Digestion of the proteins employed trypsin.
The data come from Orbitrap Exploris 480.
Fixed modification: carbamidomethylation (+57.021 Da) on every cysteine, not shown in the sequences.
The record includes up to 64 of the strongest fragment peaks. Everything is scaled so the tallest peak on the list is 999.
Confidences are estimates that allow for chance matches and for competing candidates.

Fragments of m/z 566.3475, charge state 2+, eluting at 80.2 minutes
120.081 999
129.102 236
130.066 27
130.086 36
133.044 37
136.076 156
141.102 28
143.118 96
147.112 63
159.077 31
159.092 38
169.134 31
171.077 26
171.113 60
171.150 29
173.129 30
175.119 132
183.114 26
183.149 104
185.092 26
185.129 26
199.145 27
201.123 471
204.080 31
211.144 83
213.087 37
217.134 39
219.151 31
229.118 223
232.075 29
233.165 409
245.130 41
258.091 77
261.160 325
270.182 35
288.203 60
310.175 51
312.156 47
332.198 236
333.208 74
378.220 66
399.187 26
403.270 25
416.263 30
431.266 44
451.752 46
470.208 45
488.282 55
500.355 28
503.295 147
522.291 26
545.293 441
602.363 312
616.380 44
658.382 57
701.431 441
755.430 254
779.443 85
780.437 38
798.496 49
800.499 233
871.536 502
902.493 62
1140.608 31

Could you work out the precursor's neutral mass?
Computed: 1130.680 Da. Method: (m/z − 1.00728) × 2.

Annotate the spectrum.
120.08 is Imm-F, 871.54 is y9, 701.43 is y7, 233.17 is a2, 261.16 is b2, 602.36 is y6, 332.20 is b3, 800.50 is y8, 503.30 is y5, 175.12 is y1, 143.12 is int. AV-28, 171.11 is int. AV, 431.27 is b4, 270.18 is int. AVV, 159.08 is int. SA, 416.26 is y4, 171.15 is int. VV-28, 199.15 is int. VV, 185.13 is int. LA, 403.27 is a4

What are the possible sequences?
FLAVVVSALGR
Confidence: 0.98